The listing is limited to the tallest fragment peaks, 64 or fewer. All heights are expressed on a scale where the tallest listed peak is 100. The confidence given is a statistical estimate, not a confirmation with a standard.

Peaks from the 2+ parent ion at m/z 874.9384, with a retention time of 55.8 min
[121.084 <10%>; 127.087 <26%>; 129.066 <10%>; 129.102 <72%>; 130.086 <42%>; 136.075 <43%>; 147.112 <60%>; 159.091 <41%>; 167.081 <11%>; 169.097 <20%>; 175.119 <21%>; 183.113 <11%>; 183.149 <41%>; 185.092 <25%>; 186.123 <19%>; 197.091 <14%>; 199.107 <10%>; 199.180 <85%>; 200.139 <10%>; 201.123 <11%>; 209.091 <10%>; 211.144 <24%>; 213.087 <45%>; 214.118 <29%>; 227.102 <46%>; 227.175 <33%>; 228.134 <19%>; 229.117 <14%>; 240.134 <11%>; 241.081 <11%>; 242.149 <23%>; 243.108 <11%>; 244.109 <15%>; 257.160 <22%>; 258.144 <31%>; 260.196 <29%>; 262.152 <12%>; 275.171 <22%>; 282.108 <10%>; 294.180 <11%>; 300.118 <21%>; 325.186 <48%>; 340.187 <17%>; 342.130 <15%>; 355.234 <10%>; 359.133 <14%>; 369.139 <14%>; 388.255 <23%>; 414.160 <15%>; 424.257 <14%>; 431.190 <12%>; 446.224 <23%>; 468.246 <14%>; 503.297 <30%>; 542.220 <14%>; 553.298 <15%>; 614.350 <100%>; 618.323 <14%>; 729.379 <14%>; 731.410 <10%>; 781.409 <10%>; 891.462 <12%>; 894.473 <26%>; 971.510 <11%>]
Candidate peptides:
1. VNPDSNQVYLDGWLK with an M+1 precursor (confidence 90%)
Elemental formula: C79H118N20O25
Calculated monoisotopic mass: 1746.8577 Da
Matched intensity: 33%
Measured neutral mass: 1747.862 Da (M+1 peak)
Residues whose order the peaks leave open: V1-N2, P3-V8, G12-W13
Annotation:
[121.084 <10%> "unknown"; 127.087 <26%> "unknown"; 129.066 <10%> "unknown"; 129.102 <72%> "y1-H2O"; 130.086 <42%> "y1-NH3"; 136.075 <43%> "Y immonium"; 147.112 <60%> "y1"; 159.091 <41%> "W immonium"; 167.081 <11%> "unknown"; 169.097 <20%> "unknown"; 175.119 <21%> "unknown"; 183.113 <11%> "unknown"; 183.149 <41%> "unknown"; 185.092 <25%> "unknown"; 186.123 <19%> "a2"; 197.091 <14%> "b2-NH3"; 199.107 <10%> "unknown"; 199.180 <85%> "unknown"; 200.139 <10%> "unknown"; 201.123 <11%> "unknown"; 209.091 <10%> "unknown"; 211.144 <24%> "unknown"; 213.087 <45%> "unknown"; 214.118 <29%> "b2"; 227.102 <46%> "unknown"; 227.175 <33%> "unknown"; 228.134 <19%> "unknown"; 229.117 <14%> "unknown"; 240.134 <11%> "unknown"; 241.081 <11%> "unknown"; 242.149 <23%> "unknown"; 243.108 <11%> "unknown"; 244.109 <15%> "unknown"; 257.160 <22%> "unknown"; 258.144 <31%> "unknown"; 260.196 <29%> "y2"; 262.152 <12%> "unknown"; 275.171 <22%> "unknown"; 282.108 <10%> "internal PDS-H2O"; 294.180 <11%> "unknown"; 300.118 <21%> "internal PDS"; 325.186 <48%> "unknown"; 340.187 <17%> "unknown"; 342.130 <15%> "unknown"; 355.234 <10%> "unknown"; 359.133 <14%> "internal DGW"; 369.139 <14%> "unknown"; 388.255 <23%> "unknown"; 414.160 <15%> "internal NPDS"; 424.257 <14%> "unknown"; 431.190 <12%> "unknown"; 446.224 <23%> "unknown"; 468.246 <14%> "unknown"; 503.297 <30%> "y4"; 542.220 <14%> "internal PDSNQ"; 553.298 <15%> "unknown"; 614.350 <100%> "unknown"; 618.323 <14%> "y5"; 729.379 <14%> "unknown"; 731.410 <10%> "y6"; 781.409 <10%> "unknown"; 891.462 <12%> "unknown"; 894.473 <26%> "y7"; 971.510 <11%> "unknown"]

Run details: The digesting enzyme was trypsin. Fragmentation: HCD.